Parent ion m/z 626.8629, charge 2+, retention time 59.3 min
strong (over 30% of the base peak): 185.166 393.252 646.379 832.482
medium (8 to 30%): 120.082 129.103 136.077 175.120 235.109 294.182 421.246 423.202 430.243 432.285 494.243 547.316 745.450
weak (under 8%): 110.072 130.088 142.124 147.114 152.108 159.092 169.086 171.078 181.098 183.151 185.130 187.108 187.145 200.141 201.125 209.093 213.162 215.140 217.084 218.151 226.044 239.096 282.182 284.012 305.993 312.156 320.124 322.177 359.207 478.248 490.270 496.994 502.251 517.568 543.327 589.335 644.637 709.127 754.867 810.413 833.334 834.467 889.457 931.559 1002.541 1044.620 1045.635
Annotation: 147.114 = y1, 218.151 = y2, 432.285 = y4, 547.316 = y5, 646.379 = y6, 745.450 = y7, 832.482 = y8, 931.559 = y9, 209.093 = b2, 322.177 = b3, 421.246 = b4, 129.103 = y1-H2O, 130.088 = y1-NH3, 200.141 = y2-H2O, 201.125 = y2-NH3, 490.270 = b5-H2O, 589.335 = b6-H2O, 181.098 = a2, 294.182 = a3, 393.252 = a4, 185.130 = internal-IA, 185.166 = internal-LV-CO, 187.108 = internal-VS, 187.145 = internal-TI-CO, 213.162 = internal-LV, 215.140 = internal-TI, 217.084 = internal-DT
Rank 1: [-17.0265]-QPLVSVVDTIAK
Estimated probability: 0.99
Formula: C57H97N13O18
Matched intensity: 66%
Bonds covered: 9 of 11
Protein match: V-type proton ATPase subunit C 2 (ATP6V1C2, Q8NEY4)
Location: 115-126
Protein's organism: Homo sapiens
Order not fixed by the main ion series: Q1-P2, T9-I10

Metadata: Origin (species): Homo sapiens. Enzymatic digestion was performed using trypsin. Fragmentation was carried out by HCD.